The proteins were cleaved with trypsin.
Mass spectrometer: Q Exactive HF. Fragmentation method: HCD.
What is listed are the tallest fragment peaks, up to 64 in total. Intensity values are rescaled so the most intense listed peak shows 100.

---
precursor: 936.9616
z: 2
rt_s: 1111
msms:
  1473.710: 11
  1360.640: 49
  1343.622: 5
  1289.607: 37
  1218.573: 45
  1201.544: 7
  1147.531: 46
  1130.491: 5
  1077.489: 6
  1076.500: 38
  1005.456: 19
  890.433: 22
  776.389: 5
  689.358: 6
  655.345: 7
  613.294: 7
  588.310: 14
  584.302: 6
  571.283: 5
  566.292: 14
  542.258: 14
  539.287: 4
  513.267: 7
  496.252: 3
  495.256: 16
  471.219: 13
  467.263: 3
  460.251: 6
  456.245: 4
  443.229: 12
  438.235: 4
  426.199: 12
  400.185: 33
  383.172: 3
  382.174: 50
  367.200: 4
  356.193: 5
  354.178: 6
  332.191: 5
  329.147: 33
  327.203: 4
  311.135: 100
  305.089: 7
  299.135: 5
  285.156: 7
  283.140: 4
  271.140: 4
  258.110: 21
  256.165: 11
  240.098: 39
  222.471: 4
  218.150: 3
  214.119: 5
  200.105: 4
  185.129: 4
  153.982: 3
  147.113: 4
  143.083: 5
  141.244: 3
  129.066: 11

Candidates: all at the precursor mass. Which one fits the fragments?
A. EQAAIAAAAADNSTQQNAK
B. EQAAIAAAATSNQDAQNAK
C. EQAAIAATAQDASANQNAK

Option A.

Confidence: 99%
Fragment ions:
143.083,internal-AA
147.113,y1
185.129,internal-AI
200.105,internal-QA
214.119,internal-AAA
218.150,y2
240.098,b2-H2O
256.165,internal-AAI
258.110,b2
271.140,internal-QAA
285.156,internal-AAAA
311.135,b3-H2O
327.203,internal-AAIA
329.147,b3
332.191,y3
382.174,b4-H2O
400.185,b4
443.229,y4-NH3
460.251,y4
495.256,b5-H2O
513.267,b5
566.292,b6-H2O
571.283,y5-NH3
584.302,b6
588.310,y5
655.345,b7
689.358,y6
776.389,y7
890.433,y8
1005.456,y9
1076.500,y10
1130.491,y11-NH3
1147.531,y11
1201.544,y12-NH3
1218.573,y12
1289.607,y13
1343.622,y14-NH3
1360.640,y14
1473.710,y15